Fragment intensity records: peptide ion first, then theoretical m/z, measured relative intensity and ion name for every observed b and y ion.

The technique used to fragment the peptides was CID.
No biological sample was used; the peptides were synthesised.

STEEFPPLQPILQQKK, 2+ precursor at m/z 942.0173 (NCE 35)
275.208[1] (y2)
318.130[1] (b3)
403.266[2] (y3)
447.172[4] (b4)
531.325[3] (y4)
548.348[4] (y9²⁺)
594.241[5] (b5)
596.874[3] (y10²⁺)
644.409[6] (y5)
645.401[61] (y11²⁺)
691.293[3] (b6)
718.935[21] (y12²⁺)
757.493[1] (y6)
783.456[5] (y13²⁺)
788.346[1] (b7)
847.977[4] (y14²⁺)
854.546[38] (y7)
898.501[1] (y15²⁺)
901.430[7] (b8)
982.604[4] (y8)
1029.489[14] (b9)
1095.688[3] (y9)
1126.542[1] (b10)
1192.741[21] (y10)
1239.626[3] (b11)
1289.794[100] (y11)
1352.710[2] (b12)
1436.862[4] (y12)
1480.768[1] (b13)
1565.905[1] (y13)
1608.827[1] (b14)
1694.948[1] (y14)
1736.922[1] (b15)

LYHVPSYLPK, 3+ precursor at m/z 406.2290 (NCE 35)
122.586[1] (y2²⁺)
147.113[5] (y1)
179.128[2] (y3²⁺)
244.166[26] (y2)
257.145[9] (b4²⁺)
260.660[9] (y4²⁺)
277.155[7] (b2)
304.176[1] (y5²⁺)
305.671[7] (b5²⁺)
349.187[16] (b6²⁺)
352.703[100] (y6²⁺)
357.250[30] (y3)
402.237[1] (y7²⁺)
414.214[40] (b3)
430.719[11] (b7²⁺)
470.766[19] (y8²⁺)
487.261[13] (b8²⁺)
513.282[34] (b4)
520.313[31] (y4)
535.787[3] (b9²⁺)
552.298[66] (y9²⁺)
607.345[17] (y5)
610.335[1] (b5)
697.367[8] (b6)
704.398[29] (y6)
803.466[5] (y7)
860.430[8] (b7)
940.525[1] (y8)
973.514[2] (b8)

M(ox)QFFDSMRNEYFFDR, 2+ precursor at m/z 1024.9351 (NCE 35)
423.170[12] (b3)
437.214[6] (y3)
495.719[3] (y7²⁺)
570.238[8] (b4)
573.770[5] (y8²⁺)
584.283[9] (y4)
587.244[3] (b9²⁺)
639.290[5] (y9²⁺)
682.806[100] (y10²⁺)
685.265[17] (b5)
733.297[2] (b11²⁺)
740.320[8] (y11²⁺)
747.346[47] (y5)
806.832[2] (b12²⁺)
876.389[11] (y6)
880.366[7] (b13²⁺)
887.388[6] (y13²⁺)
903.338[4] (b7)
937.879[7] (b14²⁺)
951.417[10] (y14²⁺)
990.432[27] (y7)
1059.439[7] (b8)
1146.533[3] (y8)
1173.482[1] (b9)
1302.524[22] (b10)
1364.605[26] (y10)
1465.588[4] (b11)
1612.656[1] (b12)
1759.724[3] (b13)
1874.751[27] (b14)